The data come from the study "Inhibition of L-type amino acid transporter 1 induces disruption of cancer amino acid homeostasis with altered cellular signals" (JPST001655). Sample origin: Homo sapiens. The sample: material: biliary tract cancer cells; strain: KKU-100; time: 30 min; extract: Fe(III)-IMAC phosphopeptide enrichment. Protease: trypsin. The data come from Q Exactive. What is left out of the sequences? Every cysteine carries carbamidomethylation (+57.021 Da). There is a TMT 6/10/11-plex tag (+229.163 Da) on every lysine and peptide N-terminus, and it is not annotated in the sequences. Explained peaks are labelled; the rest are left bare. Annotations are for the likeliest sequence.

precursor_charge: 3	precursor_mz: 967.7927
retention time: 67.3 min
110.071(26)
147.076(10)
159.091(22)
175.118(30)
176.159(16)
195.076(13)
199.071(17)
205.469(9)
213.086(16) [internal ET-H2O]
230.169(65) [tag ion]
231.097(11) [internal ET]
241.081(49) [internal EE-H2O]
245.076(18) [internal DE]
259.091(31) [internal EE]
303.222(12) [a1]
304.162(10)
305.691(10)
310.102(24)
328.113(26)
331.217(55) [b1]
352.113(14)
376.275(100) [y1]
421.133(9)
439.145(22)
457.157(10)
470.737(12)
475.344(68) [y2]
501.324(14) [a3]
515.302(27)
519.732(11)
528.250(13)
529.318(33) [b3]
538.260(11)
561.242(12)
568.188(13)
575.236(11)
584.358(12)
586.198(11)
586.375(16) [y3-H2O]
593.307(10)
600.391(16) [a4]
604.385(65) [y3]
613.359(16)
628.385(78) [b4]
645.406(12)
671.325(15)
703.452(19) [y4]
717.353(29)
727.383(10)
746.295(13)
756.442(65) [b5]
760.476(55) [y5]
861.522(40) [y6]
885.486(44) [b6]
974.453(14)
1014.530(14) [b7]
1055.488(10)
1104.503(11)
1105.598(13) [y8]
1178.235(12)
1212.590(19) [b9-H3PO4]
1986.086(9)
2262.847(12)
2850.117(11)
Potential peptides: {"TPTVQEES[Phospho]EEEEVDETGVEVK": 0.99}
Order not fixed by the main ion series: P2-T3, S8-V13, D14-E15